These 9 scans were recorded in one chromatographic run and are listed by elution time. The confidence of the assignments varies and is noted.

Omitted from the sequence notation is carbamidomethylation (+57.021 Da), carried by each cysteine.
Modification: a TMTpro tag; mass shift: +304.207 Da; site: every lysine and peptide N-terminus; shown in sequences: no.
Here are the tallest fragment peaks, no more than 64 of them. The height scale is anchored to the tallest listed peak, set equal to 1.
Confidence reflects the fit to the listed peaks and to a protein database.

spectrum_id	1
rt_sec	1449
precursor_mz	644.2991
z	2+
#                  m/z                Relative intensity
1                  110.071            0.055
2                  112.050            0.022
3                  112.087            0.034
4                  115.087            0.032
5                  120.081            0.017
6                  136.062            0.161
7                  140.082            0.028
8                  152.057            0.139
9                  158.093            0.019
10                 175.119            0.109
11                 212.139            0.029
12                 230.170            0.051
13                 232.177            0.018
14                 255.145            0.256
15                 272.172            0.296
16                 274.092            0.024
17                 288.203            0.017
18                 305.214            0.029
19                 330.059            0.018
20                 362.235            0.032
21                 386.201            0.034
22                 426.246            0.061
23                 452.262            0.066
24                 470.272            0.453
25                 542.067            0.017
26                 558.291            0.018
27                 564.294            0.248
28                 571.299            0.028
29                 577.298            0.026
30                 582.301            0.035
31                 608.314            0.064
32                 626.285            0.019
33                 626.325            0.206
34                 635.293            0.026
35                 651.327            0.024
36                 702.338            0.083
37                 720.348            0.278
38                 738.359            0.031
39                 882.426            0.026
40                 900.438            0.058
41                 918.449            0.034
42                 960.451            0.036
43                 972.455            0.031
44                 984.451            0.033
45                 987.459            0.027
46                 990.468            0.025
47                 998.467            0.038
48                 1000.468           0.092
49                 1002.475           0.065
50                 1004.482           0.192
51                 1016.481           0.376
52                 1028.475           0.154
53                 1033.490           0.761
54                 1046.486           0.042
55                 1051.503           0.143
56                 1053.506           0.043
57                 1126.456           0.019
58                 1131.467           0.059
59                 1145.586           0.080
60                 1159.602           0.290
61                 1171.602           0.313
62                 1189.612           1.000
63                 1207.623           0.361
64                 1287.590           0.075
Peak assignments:
m/z 175.119: y1+ +R
m/z 272.172: y2+ +P
m/z 470.272: y4+ +PT
m/z 362.235: b1+ +G
m/z 564.294: b3+ +SD
m/z 651.327: b4+ +S
m/z 158.093: y1-NH3+
m/z 255.145: y2-NH3+
m/z 452.262: y4-H2O+
m/z 626.325: y6-H3PO4+
m/z 720.348: b5-H3PO4+
m/z 918.449: b7-H3PO4+
m/z 635.293: precursor-H2O++
m/z 1287.590: precursor+
m/z 112.087: imm R-NH3
m/z 305.214: cleaved tag
Candidate sequences:
#1 GSDSS[Phospho]PTPR	good, 95%
Chemical formula: C43[13C]7H84N13[15N]2O22P
Theoretical neutral mass: 1286.5829 Da
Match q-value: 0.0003
Source protein: Syntaphilin (Snph, B5DF41)
Position in protein: 45-53
Species: Rattus norvegicus
Observed mass: 1286.584 Da

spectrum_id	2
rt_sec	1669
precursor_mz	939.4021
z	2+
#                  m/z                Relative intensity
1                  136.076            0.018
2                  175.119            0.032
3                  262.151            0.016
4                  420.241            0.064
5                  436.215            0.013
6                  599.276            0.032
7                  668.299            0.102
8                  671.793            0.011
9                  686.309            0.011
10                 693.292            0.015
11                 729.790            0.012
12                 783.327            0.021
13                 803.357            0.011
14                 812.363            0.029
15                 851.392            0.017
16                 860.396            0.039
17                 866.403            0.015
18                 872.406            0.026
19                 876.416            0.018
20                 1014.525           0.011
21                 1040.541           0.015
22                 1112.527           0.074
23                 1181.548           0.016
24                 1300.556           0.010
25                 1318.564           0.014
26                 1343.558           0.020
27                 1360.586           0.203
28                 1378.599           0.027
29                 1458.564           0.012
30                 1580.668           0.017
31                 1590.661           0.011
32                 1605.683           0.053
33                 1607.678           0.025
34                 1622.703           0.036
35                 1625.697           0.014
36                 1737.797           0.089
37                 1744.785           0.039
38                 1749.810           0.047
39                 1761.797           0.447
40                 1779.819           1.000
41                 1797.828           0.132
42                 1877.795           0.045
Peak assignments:
m/z 175.119: y1+ +R
m/z 262.151: y2+ +S
m/z 436.215: y4+ +SS
m/z 599.276: y5+ +Y
m/z 1458.564: y13+
m/z 729.790: y13++
m/z 420.241: b1+ +D
m/z 1112.527: b8+
m/z 668.299: y6-H3PO4+
m/z 783.327: y7-H3PO4+
m/z 1360.586: y13-H3PO4+
m/z 1181.548: b9-H3PO4+
m/z 803.357: b13-H3PO4++
m/z 1877.795: precursor+
m/z 136.076: imm Y
Candidate sequences:
#1 DGYGGSRDS[Phospho]YSSSR	firm, 98%
Chemical formula: C67[13C]7H114N21[15N]2O32P
Theoretical neutral mass: 1876.7913 Da
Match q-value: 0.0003
Observed mass: 1876.790 Da

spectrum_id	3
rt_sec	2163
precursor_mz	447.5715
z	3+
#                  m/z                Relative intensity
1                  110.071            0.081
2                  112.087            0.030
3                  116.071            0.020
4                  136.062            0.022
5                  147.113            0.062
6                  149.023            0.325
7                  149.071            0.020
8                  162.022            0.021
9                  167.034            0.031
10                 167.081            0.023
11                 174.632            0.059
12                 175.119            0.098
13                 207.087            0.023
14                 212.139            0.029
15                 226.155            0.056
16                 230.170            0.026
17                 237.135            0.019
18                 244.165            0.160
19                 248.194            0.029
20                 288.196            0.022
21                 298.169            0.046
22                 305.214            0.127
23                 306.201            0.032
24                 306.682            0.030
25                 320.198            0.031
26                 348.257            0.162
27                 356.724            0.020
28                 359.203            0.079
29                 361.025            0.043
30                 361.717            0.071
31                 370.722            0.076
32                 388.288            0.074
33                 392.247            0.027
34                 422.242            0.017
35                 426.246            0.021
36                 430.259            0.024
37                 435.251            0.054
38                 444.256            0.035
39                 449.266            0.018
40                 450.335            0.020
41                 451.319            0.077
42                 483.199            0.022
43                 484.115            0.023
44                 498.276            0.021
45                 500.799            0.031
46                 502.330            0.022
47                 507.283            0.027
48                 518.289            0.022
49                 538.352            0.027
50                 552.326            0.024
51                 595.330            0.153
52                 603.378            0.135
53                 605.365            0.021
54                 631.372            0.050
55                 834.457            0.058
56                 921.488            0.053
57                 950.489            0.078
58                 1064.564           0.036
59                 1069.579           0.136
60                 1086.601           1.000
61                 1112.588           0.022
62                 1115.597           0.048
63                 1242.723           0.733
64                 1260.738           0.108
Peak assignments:
m/z 175.119: y1+ +R
m/z 359.203: y3+ +PS
m/z 306.682: y5++ +PR
m/z 392.247: b1+ +S
m/z 449.266: b2+ +G
m/z 498.276: y4-NH3+
m/z 595.330: y5-NH3+
m/z 298.169: y5-NH3++
m/z 426.246: y8-H3PO4++
m/z 518.289: b3-H3PO4+
m/z 631.372: b4-H3PO4+
m/z 112.087: imm R-NH3
m/z 305.214: cleaved tag
Candidate sequences:
#1 SGS[Phospho]LPRPSR	good, 90%
Chemical formula: C47[13C]7H95N16[15N]2O19P
Theoretical neutral mass: 1339.6934 Da
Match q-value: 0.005
Source protein: Sphingomyelin synthase-related protein 1 (Samd8, Q641X0)
Position in protein: 13-21
Species: Rattus norvegicus
Observed mass: 1339.693 Da

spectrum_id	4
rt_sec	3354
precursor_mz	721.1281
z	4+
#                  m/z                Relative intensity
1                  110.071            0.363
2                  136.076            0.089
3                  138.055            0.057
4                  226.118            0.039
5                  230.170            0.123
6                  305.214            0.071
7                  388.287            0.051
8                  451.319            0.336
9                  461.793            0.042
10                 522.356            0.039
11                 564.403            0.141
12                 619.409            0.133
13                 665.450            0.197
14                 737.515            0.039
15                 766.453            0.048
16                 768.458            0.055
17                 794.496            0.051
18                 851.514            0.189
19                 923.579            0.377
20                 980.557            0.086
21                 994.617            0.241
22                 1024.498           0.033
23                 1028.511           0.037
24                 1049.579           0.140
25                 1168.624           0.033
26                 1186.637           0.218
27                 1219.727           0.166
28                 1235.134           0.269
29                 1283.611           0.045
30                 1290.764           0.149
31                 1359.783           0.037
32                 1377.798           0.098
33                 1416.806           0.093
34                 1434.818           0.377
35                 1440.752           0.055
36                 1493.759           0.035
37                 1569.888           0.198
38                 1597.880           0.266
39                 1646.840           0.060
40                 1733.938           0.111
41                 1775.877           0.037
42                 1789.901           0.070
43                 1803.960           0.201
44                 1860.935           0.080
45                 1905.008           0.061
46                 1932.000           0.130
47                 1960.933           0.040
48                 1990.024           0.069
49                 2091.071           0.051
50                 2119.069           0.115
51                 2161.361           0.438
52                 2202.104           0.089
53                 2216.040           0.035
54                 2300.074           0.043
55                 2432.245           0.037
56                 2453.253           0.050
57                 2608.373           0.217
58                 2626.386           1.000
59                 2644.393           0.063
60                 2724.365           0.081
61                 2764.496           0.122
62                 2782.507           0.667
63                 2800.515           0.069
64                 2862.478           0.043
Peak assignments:
m/z 451.319: y1+ +K
m/z 564.403: y2+ +L
m/z 665.450: y3+ +T
m/z 794.496: y4+ +E
m/z 851.514: y5+ +G
m/z 980.557: y6+ +E
m/z 737.515: b1+ +K
m/z 923.579: b3+ +AD
m/z 994.617: b4+ +A
m/z 1219.727: b6+ +PQ
m/z 1290.764: b7+ +A
m/z 1377.798: b8+ +S
m/z 1434.818: b9+ +G
m/z 1597.880: b10+ +Y
m/z 1049.579: y7-H3PO4+
m/z 1186.637: y8-H3PO4+
m/z 1493.759: y11-H3PO4+
m/z 1789.901: y14-H3PO4+
m/z 1860.935: y15-H3PO4+
m/z 1359.783: b8-H2O+
m/z 1416.806: b9-H2O+
m/z 1803.960: b12-H3PO4+
m/z 1990.024: b14-H3PO4+
m/z 2119.069: b15-H3PO4+
m/z 2300.074: b16-H2O+
m/z 1569.888: a10+
m/z 226.118: internal PQ
m/z 110.071: imm H
m/z 136.076: imm Y
m/z 305.214: cleaved tag
Candidate sequences:
#1 KADAPQASGYHS[Phospho]EGETLK	firm, 99%
Chemical formula: C104[13C]21H201N26[15N]6O42P
Theoretical neutral mass: 2880.4840 Da
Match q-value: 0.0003
Source protein: Ubiquitin carboxyl-terminal hydrolase 54 (Usp54, Q6IE24)
Position in protein: 413-430
Species: Rattus norvegicus
Observed mass: 2880.483 Da

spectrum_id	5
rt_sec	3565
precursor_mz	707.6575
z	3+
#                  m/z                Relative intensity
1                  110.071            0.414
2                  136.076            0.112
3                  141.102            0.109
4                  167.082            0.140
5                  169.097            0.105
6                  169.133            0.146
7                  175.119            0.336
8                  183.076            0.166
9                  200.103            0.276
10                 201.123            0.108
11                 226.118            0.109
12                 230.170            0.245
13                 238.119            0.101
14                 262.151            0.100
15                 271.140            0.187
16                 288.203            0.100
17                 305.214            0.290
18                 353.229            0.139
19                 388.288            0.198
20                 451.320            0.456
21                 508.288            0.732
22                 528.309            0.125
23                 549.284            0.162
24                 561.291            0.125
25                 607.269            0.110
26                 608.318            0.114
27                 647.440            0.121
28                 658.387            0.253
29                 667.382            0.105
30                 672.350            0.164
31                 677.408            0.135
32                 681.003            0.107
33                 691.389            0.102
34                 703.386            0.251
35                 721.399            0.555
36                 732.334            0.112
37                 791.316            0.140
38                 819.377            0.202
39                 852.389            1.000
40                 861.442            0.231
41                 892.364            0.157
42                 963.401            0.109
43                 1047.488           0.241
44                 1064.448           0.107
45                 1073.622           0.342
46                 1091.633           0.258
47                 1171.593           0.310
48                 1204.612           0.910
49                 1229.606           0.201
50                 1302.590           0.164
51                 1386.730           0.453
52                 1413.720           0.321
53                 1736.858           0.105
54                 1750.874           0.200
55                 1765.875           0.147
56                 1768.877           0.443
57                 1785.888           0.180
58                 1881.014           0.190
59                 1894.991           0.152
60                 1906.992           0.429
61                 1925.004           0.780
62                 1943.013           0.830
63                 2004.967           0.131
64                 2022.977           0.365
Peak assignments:
m/z 819.377: y7+
m/z 608.318: b3+ +SSE
m/z 852.389: b5+ +ED
m/z 561.291: b7++ +LR
m/z 1302.590: b8+ +T[Phospho]
m/z 721.399: y7-H3PO4+
m/z 1171.593: y10-H3PO4+
m/z 1204.612: b8-H3PO4+
m/z 353.229: internal RPV
m/z 305.214: cleaved tag
Candidate sequences:
#1 SSEEDLRT[Phospho]PPRPVSS[Phospho]	tentative, 55%
#2 SSEEDLRT[Phospho]PPRPVS[Phospho]S	speculative, 35%
The peaks do not settle the modification site.
Source protein: MAP kinase-activating death domain protein (Madd, O08873)
Position in protein: 1588-1602
Species: Rattus norvegicus
Observed mass: 2119.951 Da

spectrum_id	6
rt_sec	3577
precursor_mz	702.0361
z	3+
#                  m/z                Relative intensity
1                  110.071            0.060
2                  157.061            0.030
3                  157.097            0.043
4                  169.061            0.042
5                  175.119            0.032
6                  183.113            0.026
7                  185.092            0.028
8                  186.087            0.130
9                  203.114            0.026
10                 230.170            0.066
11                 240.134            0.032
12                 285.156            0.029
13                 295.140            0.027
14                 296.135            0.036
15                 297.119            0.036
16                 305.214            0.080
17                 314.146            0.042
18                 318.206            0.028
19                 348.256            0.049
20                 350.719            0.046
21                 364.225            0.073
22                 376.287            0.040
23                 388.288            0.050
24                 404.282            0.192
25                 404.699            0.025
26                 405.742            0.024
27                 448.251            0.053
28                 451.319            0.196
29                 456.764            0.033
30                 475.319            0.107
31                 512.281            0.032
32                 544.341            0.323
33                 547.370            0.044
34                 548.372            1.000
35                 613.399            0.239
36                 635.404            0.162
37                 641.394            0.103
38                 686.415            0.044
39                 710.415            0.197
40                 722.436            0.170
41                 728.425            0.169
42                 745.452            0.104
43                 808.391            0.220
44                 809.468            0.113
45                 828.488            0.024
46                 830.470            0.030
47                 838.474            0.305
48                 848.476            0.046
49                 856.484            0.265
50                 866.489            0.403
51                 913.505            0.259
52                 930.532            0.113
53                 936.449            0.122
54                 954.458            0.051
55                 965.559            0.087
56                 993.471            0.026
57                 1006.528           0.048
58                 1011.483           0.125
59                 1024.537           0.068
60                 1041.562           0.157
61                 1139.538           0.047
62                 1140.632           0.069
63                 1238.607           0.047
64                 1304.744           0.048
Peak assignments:
m/z 451.319: y1+ +K
m/z 548.372: y2+ +P
m/z 635.404: y3+ +S
m/z 318.206: y3++
m/z 722.436: y4+ +S
m/z 809.468: y5+ +S
m/z 866.489: y6+ +G
m/z 965.559: y7+ +V
m/z 404.282: b1+ +V
m/z 475.319: b2+ +A
m/z 954.458: b6+
m/z 1011.483: b7+ +G
m/z 1139.538: b8+ +Q
m/z 1238.607: b9+ +V
m/z 848.476: y6-H2O+
m/z 544.341: b3-H3PO4+
m/z 641.394: b4-H3PO4+
m/z 728.425: b5-H3PO4+
m/z 808.391: b5-H2O+
m/z 856.484: b6-H3PO4+
m/z 936.449: b6-H2O+
m/z 913.505: b7-H3PO4+
m/z 993.471: b7-H2O+
m/z 1041.562: b8-H3PO4+
m/z 1140.632: b9-H3PO4+
m/z 376.287: a1+
m/z 157.097: internal VG
m/z 185.092: internal PS
m/z 186.087: internal QG
m/z 285.156: internal GQV
m/z 314.146: internal QGQ
m/z 305.214: cleaved tag
Candidate sequences:
#1 VAS[Phospho]PSQGQVGSSSPK	firm, 99%
Chemical formula: C74[13C]14H149N20[15N]4O32P
Theoretical neutral mass: 2103.0858 Da
Source protein: Plakophilin 4 (Pkp4, F1M2K6)
Position in protein: 280-294
Species: Rattus norvegicus
Observed mass: 2103.086 Da

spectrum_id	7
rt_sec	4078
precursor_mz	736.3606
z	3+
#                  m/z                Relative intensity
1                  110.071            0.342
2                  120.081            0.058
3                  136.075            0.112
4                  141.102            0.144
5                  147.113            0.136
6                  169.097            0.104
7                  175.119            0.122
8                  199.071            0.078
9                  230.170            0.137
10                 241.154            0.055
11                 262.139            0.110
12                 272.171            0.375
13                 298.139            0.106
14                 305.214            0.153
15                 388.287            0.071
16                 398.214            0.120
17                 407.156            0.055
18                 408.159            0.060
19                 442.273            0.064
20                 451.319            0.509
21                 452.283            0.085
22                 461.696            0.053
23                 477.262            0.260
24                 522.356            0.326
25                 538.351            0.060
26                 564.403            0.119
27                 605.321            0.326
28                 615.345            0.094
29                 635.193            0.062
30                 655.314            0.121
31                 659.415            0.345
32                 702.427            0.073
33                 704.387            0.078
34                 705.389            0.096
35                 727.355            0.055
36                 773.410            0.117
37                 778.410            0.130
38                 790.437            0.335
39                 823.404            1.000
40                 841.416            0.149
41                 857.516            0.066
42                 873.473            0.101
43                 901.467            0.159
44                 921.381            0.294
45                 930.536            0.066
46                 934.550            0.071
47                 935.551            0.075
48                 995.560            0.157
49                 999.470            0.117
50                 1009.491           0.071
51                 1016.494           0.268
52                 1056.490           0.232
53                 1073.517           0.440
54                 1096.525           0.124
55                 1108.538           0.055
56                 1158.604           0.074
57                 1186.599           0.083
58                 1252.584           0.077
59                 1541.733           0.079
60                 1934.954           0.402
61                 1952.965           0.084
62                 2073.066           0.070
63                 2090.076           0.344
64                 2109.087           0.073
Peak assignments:
m/z 451.319: y1+ +K
m/z 522.356: y2+ +A
m/z 659.415: y3+ +H
m/z 857.516: y5+ +PT
m/z 452.283: b1+ +F
m/z 615.345: b2+ +Y
m/z 778.410: b3+ +Y
m/z 1009.491: b6+ +SSG
m/z 1096.525: b7+ +S
m/z 1252.584: b9-H3PO4+
m/z 110.071: imm H
m/z 120.081: imm F
m/z 136.075: imm Y
m/z 305.214: cleaved tag
Candidate sequences:
#1 FYYSSGSSS[Phospho]PTHAK	fair, 75%
#2 FYYSSGSS[Phospho]SPTHAK	speculative, 20%
The peaks do not settle the modification site.
Source protein: Claudin-11 (Cldn11, Q99P82)
Position in protein: 190-203
Species: Rattus norvegicus
Observed mass: 2206.060 Da

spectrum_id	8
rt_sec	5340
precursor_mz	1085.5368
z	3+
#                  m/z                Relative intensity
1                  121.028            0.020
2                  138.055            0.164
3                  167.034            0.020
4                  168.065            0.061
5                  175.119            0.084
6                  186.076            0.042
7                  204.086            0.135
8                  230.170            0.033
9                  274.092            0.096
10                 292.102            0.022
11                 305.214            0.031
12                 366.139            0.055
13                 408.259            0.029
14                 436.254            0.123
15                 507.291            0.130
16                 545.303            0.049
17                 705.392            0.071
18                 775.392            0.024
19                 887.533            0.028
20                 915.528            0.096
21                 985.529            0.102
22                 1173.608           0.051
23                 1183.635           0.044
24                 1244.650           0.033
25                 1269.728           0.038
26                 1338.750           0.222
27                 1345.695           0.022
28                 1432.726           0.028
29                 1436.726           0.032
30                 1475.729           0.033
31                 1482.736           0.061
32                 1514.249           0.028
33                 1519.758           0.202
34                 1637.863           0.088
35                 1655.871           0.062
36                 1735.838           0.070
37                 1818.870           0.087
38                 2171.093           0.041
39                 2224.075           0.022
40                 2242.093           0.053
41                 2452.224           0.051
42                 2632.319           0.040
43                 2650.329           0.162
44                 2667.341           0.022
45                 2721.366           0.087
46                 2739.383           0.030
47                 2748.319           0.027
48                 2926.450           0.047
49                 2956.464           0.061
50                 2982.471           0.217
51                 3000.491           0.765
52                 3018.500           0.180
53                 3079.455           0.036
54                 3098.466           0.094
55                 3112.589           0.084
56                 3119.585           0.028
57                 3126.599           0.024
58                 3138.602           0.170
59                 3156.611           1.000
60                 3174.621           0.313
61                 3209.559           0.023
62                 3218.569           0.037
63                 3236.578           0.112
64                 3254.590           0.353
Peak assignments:
m/z 175.119: y1+ +R
m/z 545.303: y4+ +QIE
m/z 775.392: y6+ +TE
m/z 985.529: y8+ +PI
m/z 1173.608: y10+ +ST
m/z 1244.650: y11+ +A
m/z 1345.695: y12+ +T
m/z 1432.726: y13+ +S
m/z 1519.758: y14+ +S
m/z 1818.870: y17+ +PSD
m/z 2748.319: y25+
m/z 436.254: b1+ +M
m/z 507.291: b2+ +A
m/z 705.392: b4+ +PT
m/z 915.528: b6+ +PI
m/z 1269.728: b9+ +PTR
m/z 1436.726: b10+ +S[Phospho]
m/z 1735.838: b13+ +PSD
m/z 2242.093: y21-H3PO4+
m/z 2452.224: y23-H3PO4+
m/z 2650.329: y25-H3PO4+
m/z 2721.366: y26-H3PO4+
m/z 1338.750: b10-H3PO4+
m/z 1637.863: b13-H3PO4+
m/z 408.259: a1+
m/z 887.533: a6+
m/z 3254.590: precursor+
m/z 305.214: cleaved tag
Candidate sequences:
#1 MAPTPIPTRS[Phospho]PSDSSTASTPITEQIER	firm, 98%
Chemical formula: C128[13C]7H226N35[15N]2O51PS
Theoretical neutral mass: 3253.5862 Da
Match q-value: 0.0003
Source protein: Drebrin (Dbn1, Q07266)
Position in protein: 374-400
Species: Rattus norvegicus
Observed mass: 3253.589 Da

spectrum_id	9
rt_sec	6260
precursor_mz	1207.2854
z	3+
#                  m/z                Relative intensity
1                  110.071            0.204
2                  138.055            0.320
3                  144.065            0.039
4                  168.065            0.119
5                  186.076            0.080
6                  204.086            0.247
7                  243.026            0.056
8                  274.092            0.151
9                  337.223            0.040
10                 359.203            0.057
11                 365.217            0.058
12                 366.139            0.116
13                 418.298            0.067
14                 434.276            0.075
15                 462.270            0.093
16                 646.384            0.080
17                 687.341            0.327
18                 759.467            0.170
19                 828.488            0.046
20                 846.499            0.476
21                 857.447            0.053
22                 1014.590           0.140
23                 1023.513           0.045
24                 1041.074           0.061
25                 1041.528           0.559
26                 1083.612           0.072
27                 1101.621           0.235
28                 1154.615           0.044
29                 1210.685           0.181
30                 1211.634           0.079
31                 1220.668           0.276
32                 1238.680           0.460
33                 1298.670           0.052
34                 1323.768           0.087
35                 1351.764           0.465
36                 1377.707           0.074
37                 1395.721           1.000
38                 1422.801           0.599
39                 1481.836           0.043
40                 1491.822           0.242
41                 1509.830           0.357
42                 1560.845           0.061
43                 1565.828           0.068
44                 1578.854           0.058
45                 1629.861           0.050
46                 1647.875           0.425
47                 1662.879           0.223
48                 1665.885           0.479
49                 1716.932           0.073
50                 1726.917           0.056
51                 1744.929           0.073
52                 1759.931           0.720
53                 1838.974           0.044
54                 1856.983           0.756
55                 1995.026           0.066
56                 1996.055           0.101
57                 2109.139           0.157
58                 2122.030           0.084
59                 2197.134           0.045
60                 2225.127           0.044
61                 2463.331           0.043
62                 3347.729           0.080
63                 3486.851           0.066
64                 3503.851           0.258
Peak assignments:
m/z 359.203: y3+ +PSR
m/z 687.341: y7+
m/z 857.447: y9+ +GL
m/z 1041.528: y11+ +PS
m/z 1154.615: y12+ +L
m/z 1211.634: y13+ +G
m/z 1298.670: y14+ +S
m/z 1395.721: y15+ +P
m/z 1565.828: y17+ +GL
m/z 1662.879: y18+ +P
m/z 1759.931: y19+ +P
m/z 1856.983: y20+ +P
m/z 418.298: b1+ +L
m/z 646.384: b3+ +NN
m/z 759.467: b4+ +L
m/z 846.499: b5+ +S
m/z 1014.590: b7+ +PA
m/z 1101.621: b8+ +S
m/z 1238.680: b9+ +H
m/z 1351.764: b10+ +L
m/z 1422.801: b11+ +A
m/z 1509.830: b12+ +S
m/z 2225.127: b19+
m/z 1023.513: y11-H2O+
m/z 1377.707: y15-H2O+
m/z 1838.974: y20-H2O+
m/z 828.488: b5-H2O+
m/z 1083.612: b8-H2O+
m/z 1220.668: b9-H2O+
m/z 1491.822: b12-H2O+
m/z 1578.854: b13-H2O+
m/z 1665.885: b14-H3PO4+
m/z 3347.729: b33-H3PO4+
m/z 1210.685: a9+
m/z 1323.768: a10+
m/z 1481.836: a12+
m/z 2197.134: a19+
m/z 365.217: internal PPGL
m/z 462.270: internal PPPGL
m/z 110.071: imm H
Candidate sequences:
#1 LNNLSPASHLASSS[Phospho]PPPGLPSGLPSGLPSGSPSR	good, 90%
#2 LNNLSPASHLASS[Phospho]SPPPGLPSGLPSGLPSGSPSR	speculative, 5%
The peaks do not settle the modification site.
Chemical formula: C148[13C]7H253N42[15N]2O53P
Theoretical neutral mass: 3618.8368 Da
Observed mass: 3618.834 Da

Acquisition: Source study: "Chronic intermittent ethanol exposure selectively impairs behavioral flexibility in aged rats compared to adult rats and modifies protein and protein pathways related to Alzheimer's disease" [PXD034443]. The sample originates from Rattus norvegicus. Sample conditions: material: hippocampus; time: young adult (8 weeks old at start); extract: phosphopeptide enrichment; tmt mix: ethanol gavage and water gavage rats; fraction: 3. Digestion protease: trypsin. Acquisition instrument: Q Exactive HF.